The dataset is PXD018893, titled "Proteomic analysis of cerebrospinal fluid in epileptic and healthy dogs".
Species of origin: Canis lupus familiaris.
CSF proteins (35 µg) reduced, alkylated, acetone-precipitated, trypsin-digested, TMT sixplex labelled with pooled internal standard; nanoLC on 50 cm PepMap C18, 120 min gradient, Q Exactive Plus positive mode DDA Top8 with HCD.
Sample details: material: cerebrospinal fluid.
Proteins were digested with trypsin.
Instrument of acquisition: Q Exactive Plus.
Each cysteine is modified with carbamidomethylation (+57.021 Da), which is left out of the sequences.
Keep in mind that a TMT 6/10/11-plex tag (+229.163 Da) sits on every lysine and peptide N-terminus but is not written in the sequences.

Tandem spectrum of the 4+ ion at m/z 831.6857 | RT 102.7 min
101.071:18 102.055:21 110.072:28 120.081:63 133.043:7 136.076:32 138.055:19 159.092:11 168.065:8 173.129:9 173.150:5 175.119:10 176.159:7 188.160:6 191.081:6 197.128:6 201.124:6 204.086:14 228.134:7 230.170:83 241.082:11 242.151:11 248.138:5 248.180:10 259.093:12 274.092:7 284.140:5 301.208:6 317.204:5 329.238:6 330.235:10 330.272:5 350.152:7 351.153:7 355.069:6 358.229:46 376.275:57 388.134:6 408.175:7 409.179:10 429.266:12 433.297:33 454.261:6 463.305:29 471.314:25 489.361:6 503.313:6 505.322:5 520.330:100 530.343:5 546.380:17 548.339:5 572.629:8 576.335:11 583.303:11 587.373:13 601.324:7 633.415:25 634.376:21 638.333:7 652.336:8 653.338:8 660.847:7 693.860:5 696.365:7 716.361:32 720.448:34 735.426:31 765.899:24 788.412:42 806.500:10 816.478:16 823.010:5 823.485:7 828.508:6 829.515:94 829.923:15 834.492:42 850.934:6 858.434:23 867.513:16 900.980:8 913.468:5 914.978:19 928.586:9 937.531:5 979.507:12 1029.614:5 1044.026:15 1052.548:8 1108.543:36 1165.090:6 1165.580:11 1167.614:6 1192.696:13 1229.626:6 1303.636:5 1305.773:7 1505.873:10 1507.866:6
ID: SHELQLN[Deamidated]NHQVQGLEEELQFSLGSK
How sure: leaning
Also possible: SHELQLNN[Deamidated]HQVQGLEEELQFSLGSK, doubtful
The doubt is over which residue is modified.
Measured neutral mass: 3322.714 Da
Peak identities for the first candidate:
376.275	y1 +K
463.305	y2 +S
520.330	y3 +G
633.415	y4 +L
720.448	y5 +S
867.513	y6 +F
317.204	b1 +S
454.261	b2 +H
583.303	b3 +E
937.531	b6 +LQL
1052.548	b7 +N[Deamidated]
652.336	b9 2+ +NH
716.361	b10 2+ +Q
765.899	b11 2+ +V
829.923	b12 2+ +Q
858.434	b13 2+ +G
572.629	b13 3+
914.978	b14 2+ +L
979.507	b15 2+ +E
653.338	b15 3+
1044.026	b16 2+ +E
1108.543	b17 2+ +E
1165.090	b18 2+ +L
388.134	int. EEE
101.071	immonium Q
102.055	immonium E
110.072	immonium H
120.081	immonium F
230.170	whole tag